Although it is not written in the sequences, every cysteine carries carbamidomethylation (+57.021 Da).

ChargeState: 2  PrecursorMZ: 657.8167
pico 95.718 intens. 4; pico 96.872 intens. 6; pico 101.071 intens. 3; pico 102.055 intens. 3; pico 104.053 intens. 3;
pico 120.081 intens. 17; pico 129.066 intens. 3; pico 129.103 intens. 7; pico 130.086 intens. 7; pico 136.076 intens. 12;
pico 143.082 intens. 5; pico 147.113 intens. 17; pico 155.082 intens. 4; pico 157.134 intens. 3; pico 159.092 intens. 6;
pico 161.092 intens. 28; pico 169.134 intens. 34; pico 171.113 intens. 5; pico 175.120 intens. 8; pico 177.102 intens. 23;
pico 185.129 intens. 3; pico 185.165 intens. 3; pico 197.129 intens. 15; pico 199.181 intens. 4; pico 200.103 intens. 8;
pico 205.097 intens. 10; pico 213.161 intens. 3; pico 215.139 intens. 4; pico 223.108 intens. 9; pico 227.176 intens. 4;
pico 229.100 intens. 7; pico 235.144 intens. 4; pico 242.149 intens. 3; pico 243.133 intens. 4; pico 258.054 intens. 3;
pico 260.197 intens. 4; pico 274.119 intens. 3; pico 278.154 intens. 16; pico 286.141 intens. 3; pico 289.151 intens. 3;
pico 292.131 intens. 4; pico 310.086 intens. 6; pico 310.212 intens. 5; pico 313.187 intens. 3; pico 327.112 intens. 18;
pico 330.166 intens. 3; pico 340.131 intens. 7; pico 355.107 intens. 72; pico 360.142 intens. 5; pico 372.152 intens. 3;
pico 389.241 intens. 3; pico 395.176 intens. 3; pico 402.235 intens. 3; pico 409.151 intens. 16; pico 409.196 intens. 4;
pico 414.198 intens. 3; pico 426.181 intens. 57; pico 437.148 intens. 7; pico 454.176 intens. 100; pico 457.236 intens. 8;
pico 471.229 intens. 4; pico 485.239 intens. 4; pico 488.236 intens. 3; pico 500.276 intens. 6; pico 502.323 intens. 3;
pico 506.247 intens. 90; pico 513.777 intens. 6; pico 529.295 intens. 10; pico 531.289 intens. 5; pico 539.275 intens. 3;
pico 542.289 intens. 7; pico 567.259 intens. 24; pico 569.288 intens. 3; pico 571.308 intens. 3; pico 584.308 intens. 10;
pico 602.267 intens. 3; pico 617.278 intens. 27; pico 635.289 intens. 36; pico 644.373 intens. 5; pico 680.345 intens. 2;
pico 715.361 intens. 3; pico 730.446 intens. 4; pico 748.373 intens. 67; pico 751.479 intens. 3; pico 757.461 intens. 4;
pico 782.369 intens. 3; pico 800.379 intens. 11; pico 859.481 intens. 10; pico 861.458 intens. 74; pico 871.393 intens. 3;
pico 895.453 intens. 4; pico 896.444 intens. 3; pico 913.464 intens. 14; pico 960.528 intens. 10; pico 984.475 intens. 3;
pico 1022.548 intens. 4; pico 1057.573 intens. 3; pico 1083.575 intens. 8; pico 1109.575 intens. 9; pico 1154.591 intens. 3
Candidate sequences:
#1 CN[Ammonia-loss]PVLLEPMMK, 0.90
Mods: ammonia loss on N2
Theoretical neutral mass: 1313.6182 Da
Error: +0.5 ppm
Explained intensity: 67%
Cleavages seen: 10 of 10
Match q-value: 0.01
Residues whose order the peaks leave open: none
Fragment ions: 147.113 -> y1 +K, 278.154 -> y2 +M, 409.196 -> y3 +M, 506.247 -> y4 +P, 635.289 -> y5 +E, 748.373 -> y6 +L, 861.458 -> y7 +L, 960.528 -> y8 +V, 1057.573 -> y9 +P, 529.295 -> y9²⁺, 1154.591 -> y10 +N[Ammonia-loss], 258.054 -> b2 +CN[Ammonia-loss], 355.107 -> b3 +P, 454.176 -> b4 +V, 567.259 -> b5 +L, 680.345 -> b6 +L, 129.103 -> y1-H2O, 130.086 -> y1-NH3, 488.236 -> y4-H2O, 617.278 -> y5-H2O, 569.288 -> y10-NH3²⁺, 437.148 -> b4-NH3, 327.112 -> a3, 426.181 -> a4, 169.134 -> int PV-CO, 185.165 -> int VL-CO, 197.129 -> int PV, 199.181 -> int LL-CO, 213.161 -> int VL, 215.139 -> int LE-CO, 227.176 -> int LL, 229.100 -> int PM, 243.133 -> int LE, 310.212 -> int PVL, 360.142 -> int PMM, 471.229 -> int LEPM, 102.055 -> imm E, 104.053 -> imm M

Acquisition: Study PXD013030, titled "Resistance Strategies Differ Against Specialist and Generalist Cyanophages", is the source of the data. Conditions of this sample: organism: Synechococcus; treatment: cyanophage infection. Protein digestion was performed with trypsin. Instrument = Q Exactive; fragmentation = HCD.